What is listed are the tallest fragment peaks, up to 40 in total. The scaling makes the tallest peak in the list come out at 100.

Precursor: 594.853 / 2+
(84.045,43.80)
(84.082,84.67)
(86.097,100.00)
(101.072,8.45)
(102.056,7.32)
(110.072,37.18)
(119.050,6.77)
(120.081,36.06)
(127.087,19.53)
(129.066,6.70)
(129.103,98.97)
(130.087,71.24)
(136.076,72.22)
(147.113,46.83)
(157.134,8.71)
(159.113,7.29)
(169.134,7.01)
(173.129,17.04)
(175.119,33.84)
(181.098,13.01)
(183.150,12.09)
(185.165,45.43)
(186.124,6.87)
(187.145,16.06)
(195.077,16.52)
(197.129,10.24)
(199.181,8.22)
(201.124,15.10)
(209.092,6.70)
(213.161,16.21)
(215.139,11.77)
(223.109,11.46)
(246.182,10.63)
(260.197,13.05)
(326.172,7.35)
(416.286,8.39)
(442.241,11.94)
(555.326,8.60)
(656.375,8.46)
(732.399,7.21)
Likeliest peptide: [Carbamidomethyl]-RIDITLSSVK (confidence 55%); alternatively RID[Carbamidomethyl]ITLSSVK (confidence 20%)
The site of the modification is ambiguous.
Annotation (best match):
(84.045,43.80) unknown
(84.082,84.67) imm. K-NH3
(86.097,100.00) imm. L/I
(101.072,8.45) unknown
(102.056,7.32) unknown
(110.072,37.18) unknown
(119.050,6.77) unknown
(120.081,36.06) unknown
(127.087,19.53) unknown
(129.066,6.70) unknown
(129.103,98.97) y1-H2O
(130.087,71.24) y1-NH3
(136.076,72.22) unknown
(147.113,46.83) y1
(157.134,8.71) unknown
(159.113,7.29) unknown
(169.134,7.01) unknown
(173.129,17.04) unknown
(175.119,33.84) unknown
(181.098,13.01) unknown
(183.150,12.09) unknown
(185.165,45.43) unknown
(186.124,6.87) unknown
(187.145,16.06) unknown
(195.077,16.52) unknown
(197.129,10.24) unknown
(199.181,8.22) unknown
(201.124,15.10) unknown
(209.092,6.70) unknown
(213.161,16.21) unknown
(215.139,11.77) unknown
(223.109,11.46) unknown
(246.182,10.63) y2
(260.197,13.05) unknown
(326.172,7.35) unknown
(416.286,8.39) unknown
(442.241,11.94) b3
(555.326,8.60) b4
(656.375,8.46) b5
(732.399,7.21) unknown

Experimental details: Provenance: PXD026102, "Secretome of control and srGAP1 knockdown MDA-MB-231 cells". The sample material stems from Homo sapiens. The sample: strain: MDA-MB-231; material: conditioned medium (secretome); health: breast cancer; time: 48 h conditioning. The digesting enzyme was trypsin. The instrument in this experiment was Q Exactive HF.